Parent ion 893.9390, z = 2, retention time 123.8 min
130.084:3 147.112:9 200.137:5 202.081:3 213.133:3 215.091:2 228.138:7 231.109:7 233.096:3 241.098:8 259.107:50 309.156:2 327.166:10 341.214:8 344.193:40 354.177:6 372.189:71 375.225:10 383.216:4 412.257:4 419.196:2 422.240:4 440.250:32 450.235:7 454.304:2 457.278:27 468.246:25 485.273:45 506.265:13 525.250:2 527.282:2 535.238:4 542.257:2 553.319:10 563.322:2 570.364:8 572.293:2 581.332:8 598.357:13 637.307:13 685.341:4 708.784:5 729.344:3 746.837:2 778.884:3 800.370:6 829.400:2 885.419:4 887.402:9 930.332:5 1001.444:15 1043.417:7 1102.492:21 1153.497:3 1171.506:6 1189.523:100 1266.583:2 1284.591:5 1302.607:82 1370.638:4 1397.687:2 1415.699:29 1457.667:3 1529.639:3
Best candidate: GSNLLISTNSYMMDLK
Certainty: high, 99%
Also possible: none found
Mods: none
Formula: C76H127N19O26S2
Calculated monoisotopic mass: 1785.8641 Da
Mass error: -0.4 ppm
Intensity explained: 79%
Organism: Heligmosomoides polygyrus
Labelled peaks:
ion	m/z
y1-NH3	130.084
y1	147.112
SN internal	202.081
a3	231.109
b3	259.107
a4	344.193
b4-H2O	354.177
b4	372.189
y3	375.225
NLLI internal	454.304
a5	457.278
b5-NH3	468.246
b5	485.273
y4	506.265
a6	570.364
b6-NH3	581.332
b6	598.357
y5	637.307
y6	800.370
precursor-NH3²⁺	885.419
y7	887.402
y8	1001.444
y9	1102.492
y10-H2O	1171.506
y10	1189.523
y11-H2O	1284.591
y11	1302.607
y12-H2O	1397.687
y12	1415.699

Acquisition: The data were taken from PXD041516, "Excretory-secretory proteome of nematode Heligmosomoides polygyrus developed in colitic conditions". Sample organism: Heligmosomoides polygyrus bakeri. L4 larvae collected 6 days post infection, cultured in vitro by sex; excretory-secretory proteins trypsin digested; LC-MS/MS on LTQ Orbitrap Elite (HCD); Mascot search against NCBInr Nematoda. Sample details: material: excretory-secretory products; time: L4 stage (6 days post infection). The enzyme used for digestion was trypsin. The instrument in this experiment was LTQ Orbitrap Elite.